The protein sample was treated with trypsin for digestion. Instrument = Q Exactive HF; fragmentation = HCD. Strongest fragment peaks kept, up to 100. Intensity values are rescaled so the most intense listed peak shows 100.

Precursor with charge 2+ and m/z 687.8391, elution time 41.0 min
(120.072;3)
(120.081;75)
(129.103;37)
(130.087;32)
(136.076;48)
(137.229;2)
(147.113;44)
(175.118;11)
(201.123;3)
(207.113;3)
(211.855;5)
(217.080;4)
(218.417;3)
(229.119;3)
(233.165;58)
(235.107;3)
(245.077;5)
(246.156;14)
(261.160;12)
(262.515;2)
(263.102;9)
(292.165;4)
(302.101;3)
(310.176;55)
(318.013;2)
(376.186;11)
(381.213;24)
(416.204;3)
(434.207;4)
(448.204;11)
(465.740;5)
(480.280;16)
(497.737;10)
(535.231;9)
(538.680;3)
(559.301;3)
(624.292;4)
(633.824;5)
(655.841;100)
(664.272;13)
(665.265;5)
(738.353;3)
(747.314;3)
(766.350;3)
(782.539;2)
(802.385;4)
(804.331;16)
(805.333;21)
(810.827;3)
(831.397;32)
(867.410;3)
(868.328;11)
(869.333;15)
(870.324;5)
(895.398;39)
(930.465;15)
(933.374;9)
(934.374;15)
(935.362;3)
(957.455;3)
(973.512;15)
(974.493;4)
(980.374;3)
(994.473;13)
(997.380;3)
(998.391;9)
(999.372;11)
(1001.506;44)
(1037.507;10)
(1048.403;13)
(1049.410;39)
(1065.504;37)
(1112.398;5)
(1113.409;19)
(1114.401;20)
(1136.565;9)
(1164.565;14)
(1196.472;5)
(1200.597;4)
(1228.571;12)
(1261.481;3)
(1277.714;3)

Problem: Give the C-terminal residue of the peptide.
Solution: Lysine [K].

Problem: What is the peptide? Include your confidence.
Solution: TM[+15.9949]RDFVEVAYK (confidence 0.98)

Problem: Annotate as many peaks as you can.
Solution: immonium F 120.081, y1-H2O 129.103, y1-NH3 130.087, immonium Y 136.076, y1 147.113, y2-H2O 292.165, y2 310.176, y3 381.213, b7 2+ 448.204, y4 480.280, b8 2+ 497.737, precursor-CH4SO 2+ 655.841, b6 766.350, b7-CH4SO 831.397, b7 895.398, b8-CH4SO 930.465, b8 994.473, b9-CH4SO 1001.506, a9 1037.507, b9 1065.504, b10-CH4SO 1164.565, b10 1228.571
Likely co-fragmented peptide: LFDEGM[+15.9949]EC[+57.0215]EAR, charge 2, m/z 686.78; its peaks: y1 175.118, y2 246.156, b2 261.160, b3 376.186, y4 535.231, y5 664.272, y7 868.328, y9 1112.398